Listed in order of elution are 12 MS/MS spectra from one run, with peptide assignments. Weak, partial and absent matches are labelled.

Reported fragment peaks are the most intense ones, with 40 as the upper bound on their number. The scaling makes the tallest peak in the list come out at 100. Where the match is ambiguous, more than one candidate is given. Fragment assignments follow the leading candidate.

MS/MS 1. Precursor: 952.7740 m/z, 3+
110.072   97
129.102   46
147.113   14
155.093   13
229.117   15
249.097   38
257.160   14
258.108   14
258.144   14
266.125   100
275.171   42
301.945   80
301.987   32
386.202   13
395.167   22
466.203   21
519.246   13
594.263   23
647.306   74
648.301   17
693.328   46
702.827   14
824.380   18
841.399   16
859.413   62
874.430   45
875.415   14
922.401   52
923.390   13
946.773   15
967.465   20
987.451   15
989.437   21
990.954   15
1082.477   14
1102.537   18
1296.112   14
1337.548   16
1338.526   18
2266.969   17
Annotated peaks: 110.07 [imm. H] | 129.10 [y1-H2O] | 147.11 [y1] | 229.12 [internal LD] | 249.10 [b2-NH3] | 257.16 [y2-H2O] | 258.11 [internal QE] | 258.14 [y2-NH3] | 266.13 [b2] | 275.17 [y2] | 386.20 [y3-H2O] | 395.17 [b3] | 466.20 [b4] | 519.25 [y4] | 594.26 [b5] | 647.31 [y6] | 693.33 [b6] | 874.43 [y8] | 922.40 [b8] | 990.95 [b18++] | 1102.54 [y10]
Top candidate: HQEAQVNN[Deamidated]GVSTEDKNLDNIGADEQK via the M+2 peak
Confidence in the match: 0.85
Molecular formula: C115H184N36O49
Bonds covered: 12 of 25

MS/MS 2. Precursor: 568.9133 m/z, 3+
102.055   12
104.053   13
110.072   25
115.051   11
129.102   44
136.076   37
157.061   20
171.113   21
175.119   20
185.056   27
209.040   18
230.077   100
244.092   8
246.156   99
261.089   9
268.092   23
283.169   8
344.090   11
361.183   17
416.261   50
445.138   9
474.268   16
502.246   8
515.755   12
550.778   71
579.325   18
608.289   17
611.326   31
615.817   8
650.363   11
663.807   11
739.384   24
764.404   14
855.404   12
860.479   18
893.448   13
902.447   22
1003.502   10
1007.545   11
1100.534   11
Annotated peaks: 102.06 [imm. E] | 104.05 [imm. M] | 110.07 [imm. H] | 136.08 [imm. Y] | 175.12 [y1] | 230.08 [b2] | 246.16 [y2] | 261.09 [internal ME] | 344.09 [b3-NH3] | 361.18 [y3] | 474.27 [y4] | 502.25 [y8++] | 550.78 [y9++] | 608.29 [y10++] | 611.33 [y5] | 663.81 [y11-H2O++] | 739.38 [y6] | 902.45 [y7] | 1003.50 [y8]
Top candidate: NN[Deamidated]MEDPTYQHIDAR
Confidence in the match: 0.65
Close rivals: N[Deamidated]NMEDPTYQHIDAR (confidence 0.30)

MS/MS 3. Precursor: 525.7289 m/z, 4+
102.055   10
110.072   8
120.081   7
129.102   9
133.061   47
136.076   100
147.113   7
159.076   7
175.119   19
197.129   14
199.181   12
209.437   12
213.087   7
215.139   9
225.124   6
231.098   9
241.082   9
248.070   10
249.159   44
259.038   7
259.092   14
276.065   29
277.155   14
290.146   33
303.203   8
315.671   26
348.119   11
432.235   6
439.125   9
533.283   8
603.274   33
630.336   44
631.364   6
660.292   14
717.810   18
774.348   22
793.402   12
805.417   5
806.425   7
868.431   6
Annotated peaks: 110.07 [imm. H] | 136.08 [imm. Y] | 175.12 [y1] | 248.07 [a2] | 249.16 [internal YI-CO] | 276.07 [b2] | 277.16 [internal YI] | 290.15 [y2] | 439.13 [b3] | 603.27 [y5] | 660.29 [y10++] | 717.81 [y11++] | 774.35 [y12++] | 868.43 [y7]
Top candidate: DC[Carbamidomethyl]YILDYQC[Carbamidomethyl]HKPTDDR via the M+1 peak
Confidence in the match: 0.99
Molecular formula: C88H131N25O31S2
Bonds covered: 9 of 15

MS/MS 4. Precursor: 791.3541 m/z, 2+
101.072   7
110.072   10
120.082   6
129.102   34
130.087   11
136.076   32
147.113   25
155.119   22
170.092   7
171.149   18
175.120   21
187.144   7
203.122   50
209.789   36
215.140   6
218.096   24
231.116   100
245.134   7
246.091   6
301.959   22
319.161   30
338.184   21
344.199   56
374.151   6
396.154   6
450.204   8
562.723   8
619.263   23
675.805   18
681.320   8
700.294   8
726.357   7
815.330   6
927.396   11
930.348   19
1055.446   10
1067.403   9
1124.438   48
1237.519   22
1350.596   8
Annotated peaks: 110.07 [imm. H] | 129.10 [y1-H2O] | 130.09 [y1-NH3] | 136.08 [imm. Y] | 147.11 [y1] | 203.12 [a2] | 231.12 [b2] | 245.13 [internal ML] | 319.16 [y3] | 344.20 [b3] | 450.20 [y4] | 562.72 [y10++] | 619.26 [y11++] | 675.81 [y12++] | 700.29 [y6] | 815.33 [y7] | 930.35 [y8] | 1067.40 [y9] | 1124.44 [y10] | 1237.52 [y11] | 1350.60 [y12]
Top candidate: VMLLGHDDSYMGDK via the M+1 peak
Confidence in the match: 0.90
Molecular formula: C67H105N17O23S2
Bonds covered: 10 of 13

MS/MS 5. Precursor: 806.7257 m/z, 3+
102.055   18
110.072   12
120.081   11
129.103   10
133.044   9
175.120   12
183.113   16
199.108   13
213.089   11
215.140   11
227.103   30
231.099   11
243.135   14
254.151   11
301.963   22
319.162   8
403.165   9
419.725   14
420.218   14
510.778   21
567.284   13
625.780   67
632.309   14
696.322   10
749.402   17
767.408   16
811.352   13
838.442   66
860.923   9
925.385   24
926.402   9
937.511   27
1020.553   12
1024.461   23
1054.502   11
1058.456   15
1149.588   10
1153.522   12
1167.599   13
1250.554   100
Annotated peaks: 102.06 [imm. E] | 110.07 [imm. H] | 120.08 [imm. F] | 129.10 [y1-H2O] | 199.11 [internal EP-CO] | 213.09 [internal TE-H2O] | 227.10 [internal EP] | 231.10 [internal TE] | 319.16 [y3] | 419.73 [b8++] | 510.78 [b10-H2O++] | 567.28 [b5] | 625.78 [y11++] | 696.32 [y6] | 749.40 [b7-H2O] | 767.41 [b7] | 811.35 [y7] | 838.44 [b8] | 925.39 [y8] | 937.51 [b9] | 1020.55 [b10-H2O] | 1024.46 [y9] | 1149.59 [b11-H2O] | 1167.60 [b11] | 1250.55 [y11]
Top candidate: NIHTTSLAVTEPEVNDEFTGDK via the M+1 peak
Confidence in the match: 0.99
Molecular formula: C103H161N27O40
Bonds covered: 10 of 21

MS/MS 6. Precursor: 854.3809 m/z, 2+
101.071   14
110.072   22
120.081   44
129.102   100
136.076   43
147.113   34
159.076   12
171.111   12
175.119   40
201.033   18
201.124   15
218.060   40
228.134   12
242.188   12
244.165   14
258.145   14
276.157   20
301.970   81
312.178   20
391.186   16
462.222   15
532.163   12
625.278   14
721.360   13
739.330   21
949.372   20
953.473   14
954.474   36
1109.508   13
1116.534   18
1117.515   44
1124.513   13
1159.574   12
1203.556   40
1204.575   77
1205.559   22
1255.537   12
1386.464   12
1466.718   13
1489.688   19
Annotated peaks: 129.10 [y1-H2O] | 136.08 [imm. Y] | 147.11 [y1] | 218.06 [b2] | 258.15 [y2-H2O] | 276.16 [y2] | 391.19 [y3] | 462.22 [y4] | 625.28 [y5] | 739.33 [y6] | 953.47 [y8] | 954.47 [y8 isotope] | 1116.53 [y9] | 1203.56 [y10]
Top candidate: GC[Carbamidomethyl]N[Deamidated]GLSYTLNYADEK via the M+2 peak
Confidence in the match: 0.70
Close rivals: GC[Carbamidomethyl]NGLSYTLNYADEK via the M+3 peak (confidence 0.20)

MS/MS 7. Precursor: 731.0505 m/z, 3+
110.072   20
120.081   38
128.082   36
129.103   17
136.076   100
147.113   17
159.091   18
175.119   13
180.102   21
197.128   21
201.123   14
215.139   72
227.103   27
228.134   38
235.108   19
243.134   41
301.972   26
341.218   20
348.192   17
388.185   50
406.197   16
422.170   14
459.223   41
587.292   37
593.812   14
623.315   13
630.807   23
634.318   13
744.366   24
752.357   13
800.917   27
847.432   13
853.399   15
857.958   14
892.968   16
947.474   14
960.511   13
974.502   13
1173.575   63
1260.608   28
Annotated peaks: 129.10 [y1-H2O] | 136.08 [imm. Y] | 147.11 [y1] | 201.12 [internal LS] | 215.14 [a2] | 227.10 [internal PE] | 228.13 [internal LN] | 235.11 [internal YA] | 243.13 [b2] | 341.22 [internal LLN] | 348.19 [internal LYA] | 388.19 [b3-H2O] | 406.20 [b3] | 459.22 [b4-H2O] | 587.29 [y10++] | 630.81 [y11++] | 744.37 [y13++] | 800.92 [y14++] | 892.97 [y16++] | 947.47 [y8] | 974.50 [y17++] | 1173.58 [y10] | 1260.61 [y11]
Top candidate: ELYALLNLSPEASDEEIRK via the M+1 peak
Confidence in the match: 0.90
Molecular formula: C96H156N24O34
Bonds covered: 8 of 18

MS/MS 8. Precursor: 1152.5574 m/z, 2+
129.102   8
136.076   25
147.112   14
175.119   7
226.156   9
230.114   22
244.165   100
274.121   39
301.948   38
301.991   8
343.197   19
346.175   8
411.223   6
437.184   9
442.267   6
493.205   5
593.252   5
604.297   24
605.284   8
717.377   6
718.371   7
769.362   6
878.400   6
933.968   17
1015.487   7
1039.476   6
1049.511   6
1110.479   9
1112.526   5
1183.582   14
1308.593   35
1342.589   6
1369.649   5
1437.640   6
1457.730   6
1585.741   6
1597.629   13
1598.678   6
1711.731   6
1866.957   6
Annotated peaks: 129.10 [y1-H2O] | 136.08 [imm. Y] | 147.11 [y1] | 226.16 [y2-H2O] | 244.17 [y2] | 274.12 [b2] | 411.22 [internal PALE] | 437.18 [b3] | 604.30 [y6] | 605.28 [b5] | 717.38 [y7] | 718.37 [b6] | 933.97 [y17++] | 1015.49 [y18++] | 1369.65 [y12] | 1585.74 [y14] | 1866.96 [y17]
Top candidate: IC[Carbamidomethyl]YPALESSEWHIITGSDPK via the M+1 peak
Confidence in the match: 0.90
Molecular formula: C103H155N25O33S
Bonds covered: 9 of 19

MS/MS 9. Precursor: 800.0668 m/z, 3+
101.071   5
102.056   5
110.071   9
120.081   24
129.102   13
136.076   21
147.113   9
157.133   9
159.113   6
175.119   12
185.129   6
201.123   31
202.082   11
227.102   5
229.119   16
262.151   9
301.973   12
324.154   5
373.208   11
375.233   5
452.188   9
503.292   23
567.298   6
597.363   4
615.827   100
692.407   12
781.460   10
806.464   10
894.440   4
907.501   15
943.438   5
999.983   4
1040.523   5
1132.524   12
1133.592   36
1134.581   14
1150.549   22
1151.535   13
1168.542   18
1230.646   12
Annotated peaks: 101.07 [imm. Q] | 102.06 [imm. E] | 110.07 [imm. H] | 175.12 [y1] | 201.12 [a2] | 227.10 [internal PE] | 229.12 [b2] | 262.15 [y2] | 324.15 [internal PPE] | 375.23 [y3] | 503.29 [y4] | 567.30 [y9++] | 615.83 [y10++] | 907.50 [y7] | 1133.59 [y9] | 1150.55 [b11-H2O] | 1168.54 [b11] | 1230.65 [y10]
Top candidate: DLEDIIHGSSTPPETW[Trp->Kynurenin]IQISR
Confidence in the match: 0.40

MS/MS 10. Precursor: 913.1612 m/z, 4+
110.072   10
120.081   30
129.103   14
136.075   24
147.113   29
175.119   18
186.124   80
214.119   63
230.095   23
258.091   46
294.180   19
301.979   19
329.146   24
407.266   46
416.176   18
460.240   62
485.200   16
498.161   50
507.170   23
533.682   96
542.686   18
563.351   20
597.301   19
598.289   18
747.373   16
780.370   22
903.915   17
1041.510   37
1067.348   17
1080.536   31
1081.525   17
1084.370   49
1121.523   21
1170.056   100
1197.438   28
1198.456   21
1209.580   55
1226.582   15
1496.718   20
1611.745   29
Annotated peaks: 110.07 [imm. H] | 120.08 [imm. F] | 129.10 [y1-H2O] | 136.08 [imm. Y] | 147.11 [y1] | 460.24 [y4] | 597.30 [y5] | 780.37 [y19+++] | 1041.51 [y17++] | 1067.35 [b9-NH3] | 1084.37 [b9] | 1121.52 [y9] | 1170.06 [y19++] | 1197.44 [b10] | 1226.58 [y20++]
Top candidate: NGC[Carbamidomethyl]C[Carbamidomethyl]C[Carbamidomethyl]M[Oxidation]ITAIIPC[Carbamidomethyl]PNPDKYVFYDFVHPSEK via the M+1 peak
Confidence in the match: 0.90
Molecular formula: C160H238N40O48S5
Bonds covered: 8 of 29

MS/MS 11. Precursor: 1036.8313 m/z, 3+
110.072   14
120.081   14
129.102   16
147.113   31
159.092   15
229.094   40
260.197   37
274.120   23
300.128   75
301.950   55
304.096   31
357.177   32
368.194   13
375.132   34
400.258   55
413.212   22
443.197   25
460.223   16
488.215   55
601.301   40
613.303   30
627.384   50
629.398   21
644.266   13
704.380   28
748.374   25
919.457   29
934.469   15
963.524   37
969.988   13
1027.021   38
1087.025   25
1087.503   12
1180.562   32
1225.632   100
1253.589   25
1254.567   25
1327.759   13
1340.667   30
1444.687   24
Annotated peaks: 110.07 [imm. H] | 120.08 [imm. F] | 129.10 [y1-H2O] | 147.11 [y1] | 159.09 [imm. W] | 260.20 [y2] | 274.12 [internal WS] | 304.10 [b3] | 357.18 [internal GDAL] | 375.13 [b4] | 460.22 [a5] | 488.22 [b5] | 601.30 [b6] | 704.38 [y7] | 748.37 [b7] | 919.46 [y18++] | 969.99 [y19++] | 1087.03 [y21++] | 1225.63 [y12] | 1253.59 [y23++] | 1340.67 [y13]
Top candidate: MGDALLFWSM[Oxidation]TPDATLDPSSLHGGC[Carbamidomethyl]AVIK via the M+2 peak
Confidence in the match: 0.85
Molecular formula: C136H212N34O43S3
Bonds covered: 13 of 28

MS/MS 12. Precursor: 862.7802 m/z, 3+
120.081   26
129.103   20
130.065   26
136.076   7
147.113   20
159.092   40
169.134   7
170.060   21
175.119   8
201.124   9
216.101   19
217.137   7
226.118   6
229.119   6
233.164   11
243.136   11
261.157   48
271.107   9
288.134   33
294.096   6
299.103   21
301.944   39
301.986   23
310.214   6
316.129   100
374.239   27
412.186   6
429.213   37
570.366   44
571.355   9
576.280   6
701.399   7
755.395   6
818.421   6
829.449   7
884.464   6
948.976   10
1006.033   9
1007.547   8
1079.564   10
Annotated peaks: 120.08 [imm. F] | 129.10 [y1-H2O] | 147.11 [y1] | 159.09 [imm. W] | 243.14 [internal EL] | 261.16 [y2] | 288.13 [a2] | 310.21 [internal PVI] | 316.13 [b2] | 374.24 [y3] | 429.21 [b3] | 570.37 [y5] | 576.28 [b4] | 701.40 [y6] | 818.42 [b6] | 884.46 [y17++] | 948.98 [y18++]
Top candidate: WELFLENSGVSGMHAILMPVINK via the M+1 peak
Confidence in the match: 0.90
Molecular formula: C118H185N29O32S2
Bonds covered: 10 of 22

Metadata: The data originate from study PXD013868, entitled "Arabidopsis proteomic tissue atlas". The sample comes from Arabidopsis thaliana. Sample conditions: strain: Columbia-0; genotype: wild type. Protease used: trypsin. How were the spectra acquired? On Q Exactive HF, using HCD.